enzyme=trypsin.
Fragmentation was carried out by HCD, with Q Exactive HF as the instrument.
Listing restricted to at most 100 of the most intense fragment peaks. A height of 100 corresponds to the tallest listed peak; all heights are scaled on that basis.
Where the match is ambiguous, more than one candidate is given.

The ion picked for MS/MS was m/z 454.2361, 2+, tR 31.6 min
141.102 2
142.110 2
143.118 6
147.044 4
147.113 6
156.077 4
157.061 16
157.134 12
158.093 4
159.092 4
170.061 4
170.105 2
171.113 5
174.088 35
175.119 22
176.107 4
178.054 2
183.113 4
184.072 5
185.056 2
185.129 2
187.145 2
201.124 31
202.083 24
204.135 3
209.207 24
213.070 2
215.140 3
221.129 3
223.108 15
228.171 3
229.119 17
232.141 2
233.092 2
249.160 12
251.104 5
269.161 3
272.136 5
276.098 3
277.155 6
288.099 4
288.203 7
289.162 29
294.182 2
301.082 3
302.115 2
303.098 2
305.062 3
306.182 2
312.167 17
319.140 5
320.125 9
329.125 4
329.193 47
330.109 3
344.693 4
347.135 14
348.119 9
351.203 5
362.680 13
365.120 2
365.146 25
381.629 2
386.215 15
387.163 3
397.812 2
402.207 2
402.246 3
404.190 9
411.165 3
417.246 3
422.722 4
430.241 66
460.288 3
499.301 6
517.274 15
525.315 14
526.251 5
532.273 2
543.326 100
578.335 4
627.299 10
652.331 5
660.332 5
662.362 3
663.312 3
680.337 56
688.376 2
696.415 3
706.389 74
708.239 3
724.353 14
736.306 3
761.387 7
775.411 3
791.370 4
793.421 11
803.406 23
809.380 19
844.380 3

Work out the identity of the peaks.
175.12: y1; 232.14: y2; 329.19: y3; 430.24: y4; 543.33: y5; 706.39: y6; 793.42: y7; 202.08: b2; 365.15: b3; 158.09: y1-NH3; 312.17: y3-NH3; 525.32: y5-H2O; 688.38: y6-H2O; 344.69: y6-H2O^2; 775.41: y7-H2O; 184.07: b2-H2O; 185.06: b2-NH3; 347.14: b3-H2O; 348.12: b3-NH3; 174.09: a2; 187.15: int. LT-CO; 215.14: int. LT; 223.11: int. SY-CO; 233.09: int. SY-H2O; 249.16: int. YL-CO; 251.10: int. SY; 277.16: int. YL

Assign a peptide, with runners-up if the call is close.
NSYLTPGR
Confidence: confident

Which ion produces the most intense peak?
The peak at m/z 543.326 is y5: the last 5 residues (LTPGR), charge 1+.